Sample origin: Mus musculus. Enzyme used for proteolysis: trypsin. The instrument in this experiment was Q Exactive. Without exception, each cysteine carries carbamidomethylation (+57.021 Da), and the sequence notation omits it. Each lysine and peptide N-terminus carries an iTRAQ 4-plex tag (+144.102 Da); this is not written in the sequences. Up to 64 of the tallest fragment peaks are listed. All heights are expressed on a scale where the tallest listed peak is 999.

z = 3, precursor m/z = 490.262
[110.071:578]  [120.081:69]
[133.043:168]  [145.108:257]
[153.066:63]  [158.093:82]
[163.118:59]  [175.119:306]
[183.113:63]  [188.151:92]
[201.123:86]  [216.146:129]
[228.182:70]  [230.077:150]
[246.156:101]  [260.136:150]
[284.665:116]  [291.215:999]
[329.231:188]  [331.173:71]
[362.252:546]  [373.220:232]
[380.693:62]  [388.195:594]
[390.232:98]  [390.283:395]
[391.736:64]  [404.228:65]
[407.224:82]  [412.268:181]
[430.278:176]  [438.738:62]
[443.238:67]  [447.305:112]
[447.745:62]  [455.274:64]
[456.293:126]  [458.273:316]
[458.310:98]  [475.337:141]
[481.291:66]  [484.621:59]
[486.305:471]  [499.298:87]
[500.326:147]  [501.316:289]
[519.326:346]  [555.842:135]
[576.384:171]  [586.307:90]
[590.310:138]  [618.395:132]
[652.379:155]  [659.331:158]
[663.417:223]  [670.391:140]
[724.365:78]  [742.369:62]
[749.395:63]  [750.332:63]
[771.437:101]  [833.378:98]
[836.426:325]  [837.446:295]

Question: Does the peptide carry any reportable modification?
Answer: No reportable modification.

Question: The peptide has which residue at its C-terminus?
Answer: It is lysine (K).

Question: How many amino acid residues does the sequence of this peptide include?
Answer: A total of 10 residues.

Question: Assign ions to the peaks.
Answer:
- y1 +K, 291.215
- y2 +V, 390.283
- y3 +E, 519.326
- y4 +V, 618.395
- b1 +A, 216.146
- b2 +L, 329.231
- b3 +T, 430.278
- b4 +C, 590.310
- y3-H2O, 501.316
- b3-H2O, 412.268
- b6-H2O, 833.378
- a1, 188.151
- imm(C(cam)), 133.043
- tag ion, 145.108

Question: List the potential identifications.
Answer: ALTCCTVEVK
How sure: 99%

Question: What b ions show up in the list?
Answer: b1, b2, b3 and b4.

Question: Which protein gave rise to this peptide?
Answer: DnaJ homolog subfamily B member 13 (Dnajb13, Q80Y75), residues 241 to 250.